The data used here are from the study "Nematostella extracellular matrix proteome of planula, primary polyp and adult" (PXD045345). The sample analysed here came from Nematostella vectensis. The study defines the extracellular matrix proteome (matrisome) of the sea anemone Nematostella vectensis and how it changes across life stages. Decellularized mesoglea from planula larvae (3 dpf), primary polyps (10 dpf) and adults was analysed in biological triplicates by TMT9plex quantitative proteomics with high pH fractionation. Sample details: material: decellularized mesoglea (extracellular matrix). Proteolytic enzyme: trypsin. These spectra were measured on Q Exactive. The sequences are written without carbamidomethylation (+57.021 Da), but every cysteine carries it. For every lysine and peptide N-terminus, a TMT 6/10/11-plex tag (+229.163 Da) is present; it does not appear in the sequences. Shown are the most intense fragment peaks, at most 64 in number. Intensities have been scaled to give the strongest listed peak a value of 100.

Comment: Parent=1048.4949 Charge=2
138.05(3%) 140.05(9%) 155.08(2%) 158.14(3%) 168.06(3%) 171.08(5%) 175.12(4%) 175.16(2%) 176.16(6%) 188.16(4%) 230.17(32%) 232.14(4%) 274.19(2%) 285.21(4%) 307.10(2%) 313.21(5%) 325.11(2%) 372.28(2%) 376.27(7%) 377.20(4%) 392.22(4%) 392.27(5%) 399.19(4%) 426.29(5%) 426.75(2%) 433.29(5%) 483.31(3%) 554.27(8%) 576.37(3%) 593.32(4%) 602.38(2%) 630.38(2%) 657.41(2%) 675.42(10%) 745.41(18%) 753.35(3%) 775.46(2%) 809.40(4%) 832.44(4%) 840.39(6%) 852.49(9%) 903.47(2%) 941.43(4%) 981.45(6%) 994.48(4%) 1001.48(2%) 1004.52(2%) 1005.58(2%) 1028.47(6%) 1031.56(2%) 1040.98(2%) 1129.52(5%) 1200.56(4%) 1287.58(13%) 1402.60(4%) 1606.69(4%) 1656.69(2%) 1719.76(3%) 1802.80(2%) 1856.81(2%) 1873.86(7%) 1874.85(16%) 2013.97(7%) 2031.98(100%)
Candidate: M(+15.99)LGFDSATSTSCCGK, 0.99
PTMs: oxidation on M1 | Calculated monoisotopic mass: 2094.9790 Da | Error: -1.8 ppm | Backbone bonds with an ion: 13 of 14 | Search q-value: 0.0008 | From protein: Deleted in malignant brain tumors 1 protein-like (NEMVEDRAFT_v1g199744, A7RNK2) | Taxon: Nematostella vectensis | Order not shown by the fragments: G3-F4
Peak assignments:
230.17 → intact tag
376.27 → y1
377.20 → b1
426.29 → b2-CH4SO
433.29 → y2
483.31 → b3-CH4SO
593.32 → y3
630.38 → b4-CH4SO
745.41 → b5-CH4SO
753.35 → y4
809.40 → b5
832.44 → b6-CH4SO
840.39 → y5
903.47 → b7-CH4SO
941.43 → y6
1004.52 → b8-CH4SO
1028.47 → y7
1129.52 → y8
1200.56 → y9
1287.58 → y10
1402.60 → y11
1606.69 → y13